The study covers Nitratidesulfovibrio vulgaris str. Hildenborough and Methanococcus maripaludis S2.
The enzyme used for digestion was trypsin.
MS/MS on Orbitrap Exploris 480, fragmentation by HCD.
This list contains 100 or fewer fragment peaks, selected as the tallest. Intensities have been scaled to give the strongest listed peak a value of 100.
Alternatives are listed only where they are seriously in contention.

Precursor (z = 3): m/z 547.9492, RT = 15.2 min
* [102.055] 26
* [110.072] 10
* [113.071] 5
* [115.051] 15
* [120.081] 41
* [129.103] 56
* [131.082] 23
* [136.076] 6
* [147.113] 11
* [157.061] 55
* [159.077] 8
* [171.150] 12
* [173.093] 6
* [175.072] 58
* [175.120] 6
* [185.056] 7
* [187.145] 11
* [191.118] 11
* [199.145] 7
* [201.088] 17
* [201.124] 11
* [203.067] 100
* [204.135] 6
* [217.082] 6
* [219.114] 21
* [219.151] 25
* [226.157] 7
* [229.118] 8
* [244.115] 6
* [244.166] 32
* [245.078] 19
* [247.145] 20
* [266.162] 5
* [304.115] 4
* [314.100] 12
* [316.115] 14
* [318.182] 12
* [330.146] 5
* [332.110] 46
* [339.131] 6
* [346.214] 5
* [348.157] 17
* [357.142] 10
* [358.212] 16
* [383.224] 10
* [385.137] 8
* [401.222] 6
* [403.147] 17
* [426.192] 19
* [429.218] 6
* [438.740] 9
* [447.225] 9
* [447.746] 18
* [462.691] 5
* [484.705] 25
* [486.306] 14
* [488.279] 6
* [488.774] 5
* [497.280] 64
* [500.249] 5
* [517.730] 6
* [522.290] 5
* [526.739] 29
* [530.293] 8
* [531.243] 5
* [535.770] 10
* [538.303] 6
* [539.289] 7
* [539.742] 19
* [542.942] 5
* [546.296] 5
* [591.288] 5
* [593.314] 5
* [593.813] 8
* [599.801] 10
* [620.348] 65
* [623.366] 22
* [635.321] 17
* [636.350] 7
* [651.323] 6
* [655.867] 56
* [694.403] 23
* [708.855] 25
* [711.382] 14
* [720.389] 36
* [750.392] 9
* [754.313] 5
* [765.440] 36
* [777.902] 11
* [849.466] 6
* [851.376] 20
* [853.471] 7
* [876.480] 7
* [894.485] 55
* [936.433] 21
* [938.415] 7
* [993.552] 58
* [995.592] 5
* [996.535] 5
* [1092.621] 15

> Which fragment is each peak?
{"imm E": 102.055, "imm H": 110.072, "imm F": 120.081, "y1-H2O": 129.103, "y1": 147.113, "int. VV-CO": 171.150, "int. EA-CO": 173.093, "a2": 175.072, "b2-H2O": 185.056, "int. AF-CO": 191.118, "int. VV": 199.145, "int. EA": 201.088, "int. VE-CO": 201.124, "b2": 203.067, "int. DE-CO": 217.082, "int. AF": 219.114, "int. FV-CO": 219.151, "y2-H2O": 226.157, "int. VE": 229.118, "y2": 244.166, "int. DE": 245.078, "int. FV": 247.145, "int. HK": 266.162, "a3": 304.115, "b3-H2O": 314.100, "int. DEA": 316.115, "int. AFV": 318.182, "int. EAF-H2O": 330.146, "b3": 332.110, "int. FVV": 346.214, "int. EAF": 348.157, "y3": 358.212, "y7++": 383.224, "b4-H2O": 385.137, "b4": 403.147, "y8-H2O++": 438.740, "int. EAFV": 447.225, "y8++": 447.746, "y4": 486.306, "y9-H2O++": 488.279, "y9++": 497.280, "y10-NH3++": 538.303, "y11++": 620.348, "y5": 623.366, "y12++": 655.867, "y6": 694.403, "y13-H2O++": 711.382, "y13++": 720.389, "y7": 765.440, "y14++": 777.902, "y8-H2O": 876.480, "y8": 894.485, "y9": 993.552, "y10": 1092.621}

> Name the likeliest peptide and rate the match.
1) SDEAFVVEAAHKNPK (99%)

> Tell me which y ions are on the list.
y1, y2, y3, y4, y5, y6, y7, y8, y9, y10, y11, y12, y13 and y14.

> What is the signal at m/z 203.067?
m/z 203.067 is due to b2, that is, the first 2 residues (SD), charge 1+.